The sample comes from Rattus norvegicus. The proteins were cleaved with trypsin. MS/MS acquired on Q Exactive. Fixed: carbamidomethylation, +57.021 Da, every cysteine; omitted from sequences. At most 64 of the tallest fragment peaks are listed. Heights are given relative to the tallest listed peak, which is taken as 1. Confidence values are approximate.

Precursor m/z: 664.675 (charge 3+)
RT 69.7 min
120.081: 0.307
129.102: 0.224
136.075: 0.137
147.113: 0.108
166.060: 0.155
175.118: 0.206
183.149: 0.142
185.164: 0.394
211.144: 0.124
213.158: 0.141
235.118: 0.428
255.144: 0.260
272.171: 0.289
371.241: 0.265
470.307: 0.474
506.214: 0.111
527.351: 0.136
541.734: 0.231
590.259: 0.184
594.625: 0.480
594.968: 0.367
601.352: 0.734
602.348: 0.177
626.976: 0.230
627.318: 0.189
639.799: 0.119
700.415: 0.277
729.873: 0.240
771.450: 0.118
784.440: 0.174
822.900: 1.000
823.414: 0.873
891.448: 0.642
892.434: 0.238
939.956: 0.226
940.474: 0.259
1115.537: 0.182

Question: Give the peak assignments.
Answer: y1 +R at 175.118, y2 +P at 272.171, y3 +V at 371.241, y4 +V at 470.307, y5 +M at 601.352, y6 +V at 700.415, y7 +A at 771.450, y13++ at 729.873, y14++ +W at 822.900, y15++ +H at 891.448, y15+++ at 594.625, y16++ +P at 939.956, y16+++ at 626.976, b2 +IP at 211.144, y2-NH3 at 255.144, a2 at 183.149, int. PH at 235.118

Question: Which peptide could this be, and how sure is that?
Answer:
- IPHWERGEESAVMVVPR - near certain, 99%